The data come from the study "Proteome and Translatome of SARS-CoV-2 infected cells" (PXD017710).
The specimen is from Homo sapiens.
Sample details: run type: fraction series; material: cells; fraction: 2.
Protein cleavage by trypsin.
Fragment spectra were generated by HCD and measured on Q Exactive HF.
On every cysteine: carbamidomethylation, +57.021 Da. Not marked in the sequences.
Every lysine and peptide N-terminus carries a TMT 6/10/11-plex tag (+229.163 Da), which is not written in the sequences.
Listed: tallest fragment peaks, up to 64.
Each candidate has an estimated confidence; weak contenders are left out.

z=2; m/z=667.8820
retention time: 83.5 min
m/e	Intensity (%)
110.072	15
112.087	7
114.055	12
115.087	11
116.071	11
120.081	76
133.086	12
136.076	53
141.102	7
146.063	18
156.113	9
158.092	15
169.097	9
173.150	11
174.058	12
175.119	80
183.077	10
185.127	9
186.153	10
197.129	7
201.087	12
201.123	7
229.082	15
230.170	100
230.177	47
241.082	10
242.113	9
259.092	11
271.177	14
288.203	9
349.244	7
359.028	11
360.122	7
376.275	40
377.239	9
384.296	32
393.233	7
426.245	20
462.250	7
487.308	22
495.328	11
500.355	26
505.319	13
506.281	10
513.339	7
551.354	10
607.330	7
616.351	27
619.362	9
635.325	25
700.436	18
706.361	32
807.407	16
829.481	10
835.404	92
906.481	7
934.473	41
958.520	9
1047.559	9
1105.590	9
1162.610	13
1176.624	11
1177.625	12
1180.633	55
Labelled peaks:
175.119	y1+
288.203	y2+
500.355	y4+
700.436	y6+
829.481	y7+
958.520	y8+
377.239	b1+
506.281	b2+
635.325	b3+
706.361	b4+
835.404	b5+
934.473	b6+
1047.559	b7+
158.092	y1-NH3+
271.177	y2-NH3+
349.244	a1+
607.330	a3+
807.407	a5+
906.481	a6+
112.087	imm R-NH3
120.081	imm F
230.170	whole tag
Shortlist:
* FEEAEVIIR	0.99
Modified residues: only the fixed ones
Formula: C58[13C]4H100N13[15N]O18
Calculated mass: 1333.7445 Da
Precursor mass error: +3.7 ppm
Share of listed intensity explained: 49%
Bond coverage: 8 of 8
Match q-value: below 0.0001
Protein's organism: Homo sapiens
Neutral mass: 1333.749 Da